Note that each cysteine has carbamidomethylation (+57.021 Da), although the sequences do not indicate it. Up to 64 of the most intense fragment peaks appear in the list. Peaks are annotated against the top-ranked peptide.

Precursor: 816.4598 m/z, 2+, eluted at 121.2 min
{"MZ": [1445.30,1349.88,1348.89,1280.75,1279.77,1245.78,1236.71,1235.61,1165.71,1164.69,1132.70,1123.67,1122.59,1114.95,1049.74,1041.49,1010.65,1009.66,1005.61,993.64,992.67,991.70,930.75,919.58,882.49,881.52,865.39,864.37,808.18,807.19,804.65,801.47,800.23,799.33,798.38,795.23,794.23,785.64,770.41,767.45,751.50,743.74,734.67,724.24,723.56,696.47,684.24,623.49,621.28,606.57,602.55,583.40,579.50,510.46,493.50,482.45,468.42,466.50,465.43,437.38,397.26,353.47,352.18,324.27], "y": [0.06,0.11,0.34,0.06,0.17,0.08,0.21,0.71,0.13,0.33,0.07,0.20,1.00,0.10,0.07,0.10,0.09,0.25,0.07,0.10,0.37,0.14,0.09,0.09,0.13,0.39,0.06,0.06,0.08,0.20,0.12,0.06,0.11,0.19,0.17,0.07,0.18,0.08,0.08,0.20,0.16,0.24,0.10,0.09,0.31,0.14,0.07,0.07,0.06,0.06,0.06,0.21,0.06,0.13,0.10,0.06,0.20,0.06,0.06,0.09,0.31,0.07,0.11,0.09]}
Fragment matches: y3 (353.47) | y4 (468.42) | y5 (583.40) | y6 (696.47) | y7 (767.45) | y8 (881.52) | y9 (1009.66) | y10 (1122.59) | y11 (1235.61) | y12 (1348.89) | b3 (397.26) | b4 (510.46) | b5 (623.49) | b6 (751.50) | b9 (1049.74) | b10 (1164.69) | b11 (1279.77) | b8-NH3 (919.58) | a4 (482.45) | y13²⁺ or a6 (723.56) | y8 13C (882.49) | y9 13C (1010.65) | y10 13C (1123.67) | b10 13C (1165.71) | y11 13C (1236.71) | b11 13C (1280.75) | y12 13C (1349.88)
What it could be:
1. WPIIIQNAIDDLSK(+6.02) - 0.99
Molecular formula: C69[13C]6H120N18O22
Calculated mass: 1630.9026 Da
From protein: Damage-control phosphatase YMR027W (YMR027W, Q04371)
Protein's organism: Saccharomyces cerevisiae
Observed mass: 1630.905 Da
Order taken from the database: W1-P2, L12-K14

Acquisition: Organism(s): Saccharomyces cerevisiae. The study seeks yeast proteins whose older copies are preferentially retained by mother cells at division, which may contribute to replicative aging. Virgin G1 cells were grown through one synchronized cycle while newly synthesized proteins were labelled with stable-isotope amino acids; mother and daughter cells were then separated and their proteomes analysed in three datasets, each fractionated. Sample conditions: run type: fraction series; material: mother cells; time: one synchronized cell cycle from virgin G1 cells; fraction: 3. Cleaved with trypsin. Instrument: LTQ Orbitrap. Fragment masses are of low resolution, good to about 0.5 m/z.